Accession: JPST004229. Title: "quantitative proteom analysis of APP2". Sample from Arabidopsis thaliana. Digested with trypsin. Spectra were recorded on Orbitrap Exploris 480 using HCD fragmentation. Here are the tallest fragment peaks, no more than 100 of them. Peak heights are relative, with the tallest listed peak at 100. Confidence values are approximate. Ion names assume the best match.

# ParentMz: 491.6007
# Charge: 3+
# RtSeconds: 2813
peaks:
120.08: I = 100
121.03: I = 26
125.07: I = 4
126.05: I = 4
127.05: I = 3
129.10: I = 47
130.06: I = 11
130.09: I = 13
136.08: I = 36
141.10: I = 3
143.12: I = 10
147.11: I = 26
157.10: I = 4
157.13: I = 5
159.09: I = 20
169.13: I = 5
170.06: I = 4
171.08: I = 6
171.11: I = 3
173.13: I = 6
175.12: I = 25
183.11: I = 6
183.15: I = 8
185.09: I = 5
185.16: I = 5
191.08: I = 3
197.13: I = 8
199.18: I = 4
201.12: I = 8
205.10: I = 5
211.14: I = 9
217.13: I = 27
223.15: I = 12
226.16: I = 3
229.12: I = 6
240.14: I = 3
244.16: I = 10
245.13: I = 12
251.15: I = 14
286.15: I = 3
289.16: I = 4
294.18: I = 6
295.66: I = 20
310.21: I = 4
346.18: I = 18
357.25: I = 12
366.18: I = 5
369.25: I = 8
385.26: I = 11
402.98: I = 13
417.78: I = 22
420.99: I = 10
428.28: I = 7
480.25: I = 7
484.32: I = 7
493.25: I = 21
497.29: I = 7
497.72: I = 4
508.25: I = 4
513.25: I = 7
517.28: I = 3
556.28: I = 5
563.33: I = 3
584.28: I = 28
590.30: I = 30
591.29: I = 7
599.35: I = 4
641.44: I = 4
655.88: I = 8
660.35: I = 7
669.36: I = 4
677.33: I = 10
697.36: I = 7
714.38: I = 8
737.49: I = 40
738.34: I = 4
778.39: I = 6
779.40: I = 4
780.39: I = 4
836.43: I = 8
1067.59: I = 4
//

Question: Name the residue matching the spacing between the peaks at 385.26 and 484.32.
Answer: The distance between the peaks is 99.06, which fits the residue mass of valine (V), 99.07.

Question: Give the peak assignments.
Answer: 175.12 -> y1, 385.26 -> y3, 484.32 -> y4, 599.35 -> y5, 714.38 -> y6, 251.15 -> b2, 497.29 -> b4, 660.35 -> b5, 697.36 -> y6-NH3, 480.25 -> y8-NH3²⁺, 223.15 -> a2, 310.21 -> int(VPI), 120.08 -> immonium F, 136.08 -> immonium Y

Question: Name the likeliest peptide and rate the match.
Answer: HIVFYVDDVPIR, probability 99%

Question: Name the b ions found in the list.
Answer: b2, b4 and b5.